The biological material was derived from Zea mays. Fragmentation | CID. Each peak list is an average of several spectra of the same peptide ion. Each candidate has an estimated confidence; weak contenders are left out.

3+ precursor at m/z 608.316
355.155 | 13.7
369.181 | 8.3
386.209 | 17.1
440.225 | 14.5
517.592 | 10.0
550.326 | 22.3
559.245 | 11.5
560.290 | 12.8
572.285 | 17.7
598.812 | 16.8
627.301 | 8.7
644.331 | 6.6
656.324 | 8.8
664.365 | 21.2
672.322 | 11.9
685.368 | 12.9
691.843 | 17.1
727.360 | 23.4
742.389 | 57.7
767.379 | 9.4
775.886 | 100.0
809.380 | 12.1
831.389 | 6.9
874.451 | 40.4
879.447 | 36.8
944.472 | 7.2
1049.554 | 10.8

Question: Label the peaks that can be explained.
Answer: y(3) +PNR = 386.209 | y(4) +W = 572.285 | y(5) +L = 685.368 | y(6) +G = 742.389 | y(7) +H = 879.447 | y(7)^2+ = 440.225 | y(9) +GI = 1049.554 | y(10)^2+ +F = 598.812 | y(11)^2+ +D = 656.324 | y(12)^2+ +A = 691.843 | y(13)^2+ +A = 727.360 | y(14)^2+ +P = 775.886 | y(14)^3+ = 517.592 | y(15)^3+ +K = 560.290 | b(7) = 627.301 | b(9) +FG = 831.389 | b(10) +I = 944.472 | y(3)-17 = 369.181 | y(14)-17^2+ = 767.379 | PAAD internal = 355.155 | PAADFG internal = 559.245

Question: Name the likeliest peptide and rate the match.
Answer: SGKPAADFGIHGLWPNR
P(correct): 0.99